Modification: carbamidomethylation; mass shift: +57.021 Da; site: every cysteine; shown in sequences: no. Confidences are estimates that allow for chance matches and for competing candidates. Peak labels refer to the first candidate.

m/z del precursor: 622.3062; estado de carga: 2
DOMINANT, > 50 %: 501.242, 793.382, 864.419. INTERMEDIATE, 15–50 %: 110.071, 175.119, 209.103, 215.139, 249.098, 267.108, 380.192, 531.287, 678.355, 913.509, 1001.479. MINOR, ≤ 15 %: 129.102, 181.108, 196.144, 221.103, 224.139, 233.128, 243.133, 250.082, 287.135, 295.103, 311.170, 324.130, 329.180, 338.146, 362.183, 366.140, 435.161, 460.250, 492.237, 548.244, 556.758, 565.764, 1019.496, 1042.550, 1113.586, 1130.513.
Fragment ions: y1 +R (175.119), y4 +GVE (460.250), y5 +A (531.287), y6 +F (678.355), y7 +D (793.382), y8 +A (864.419), y9 +H (1001.479), y9^2 (501.242), y10 +E (1130.513), y10^2 (565.764), b2 +IE (243.133), b3 +H (380.192), y2-NH3 (287.135), y9-H2O^2 (492.237), y10-H2O^2 (556.758), b3-H2O (362.183), b5-H2O (548.244), a2 (215.139), internal HA-CO (181.108), internal HA (209.103), internal EH-H2O (249.098), internal EH (267.108), internal HAD (324.130), internal EHA (338.146), H immonium (110.071)
Potential peptides:
1. IEHADFAGVER, near certain
Chemical formula: C54H82N16O18
Precursor mass error: -1.2 ppm
Matched intensity: 83%
Backbone bonds with an ion: 8 of 10
Source protein: T-complex protein 1 subunit beta (CCT2, P78371)
Residues: 312-322
Protein's organism: Homo sapiens
Precursor neutral mass: 1242.598 Da
Residues the ladder does not order: G8-E10

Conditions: The biological source of the sample is Homo sapiens. Recorded for this sample: clinical group: histologically normal; time: adult; material: B cells; extract: basic reversed-phase peptide fractionation; method: basic reversed-phase fractionation, LTQ Orbitrap Elite; fraction: 22. Spectra were acquired by HCD fragmentation.